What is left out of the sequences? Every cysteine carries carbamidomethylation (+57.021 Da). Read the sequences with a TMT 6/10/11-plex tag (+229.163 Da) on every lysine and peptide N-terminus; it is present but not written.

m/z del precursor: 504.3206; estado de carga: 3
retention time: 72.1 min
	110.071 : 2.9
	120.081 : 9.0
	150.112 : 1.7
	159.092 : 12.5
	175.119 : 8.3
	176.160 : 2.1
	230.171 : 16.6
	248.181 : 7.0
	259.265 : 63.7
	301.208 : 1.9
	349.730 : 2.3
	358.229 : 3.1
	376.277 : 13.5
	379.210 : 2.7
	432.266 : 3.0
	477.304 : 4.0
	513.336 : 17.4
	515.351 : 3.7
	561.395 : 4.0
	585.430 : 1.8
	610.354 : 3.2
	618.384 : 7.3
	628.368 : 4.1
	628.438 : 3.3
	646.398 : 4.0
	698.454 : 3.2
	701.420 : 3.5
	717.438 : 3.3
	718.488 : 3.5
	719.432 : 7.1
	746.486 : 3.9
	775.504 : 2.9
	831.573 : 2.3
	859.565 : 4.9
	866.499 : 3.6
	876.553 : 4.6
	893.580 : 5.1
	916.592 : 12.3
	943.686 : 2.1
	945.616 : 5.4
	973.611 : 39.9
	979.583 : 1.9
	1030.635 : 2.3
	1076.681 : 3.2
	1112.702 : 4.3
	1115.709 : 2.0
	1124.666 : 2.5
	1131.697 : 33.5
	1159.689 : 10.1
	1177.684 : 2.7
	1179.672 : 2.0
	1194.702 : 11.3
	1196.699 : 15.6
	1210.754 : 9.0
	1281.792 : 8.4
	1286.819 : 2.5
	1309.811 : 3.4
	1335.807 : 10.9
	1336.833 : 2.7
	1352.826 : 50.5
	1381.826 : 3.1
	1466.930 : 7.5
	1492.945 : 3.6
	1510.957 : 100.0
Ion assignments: immonium F (120.08); y1 (175.12); cleaved tag (230.17); b1 (301.21); b2 (358.23); a3 (477.30); y2-NH3 (515.35); b4 (618.38); y3-NH3 (628.44); b5-H2O (701.42); b5 (719.43); y4-NH3 (775.50); b6 (866.50); y5-NH3 (876.55); y5 (893.58); b7 (979.58); y8 (1210.75); b8 (1336.83); precursor (1510.96)
Match: AGFITFLKR 0.90
Formula: C67[13C]8H121N15[15N]2O15
Calculated mass: 1509.9437 Da
Precursor mass error: -2.5 ppm
Share of listed intensity explained: 33%
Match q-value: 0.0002
From protein: D-alanyl-D-alanine carboxypeptidase DacF (dacF, P38422)
Taxon: Bacillus subtilis

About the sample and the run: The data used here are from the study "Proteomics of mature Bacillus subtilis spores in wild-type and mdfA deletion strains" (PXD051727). Sample organism: Bacillus subtilis PY79. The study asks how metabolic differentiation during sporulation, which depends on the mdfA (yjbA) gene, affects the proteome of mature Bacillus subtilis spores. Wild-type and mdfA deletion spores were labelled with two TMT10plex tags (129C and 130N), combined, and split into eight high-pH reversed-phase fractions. Sample conditions: strain: PY79; material: mature spores; extract: high pH reversed-phase peptide fraction; fraction: 8. Proteins were digested with trypsin. MS/MS acquired on Orbitrap Fusion.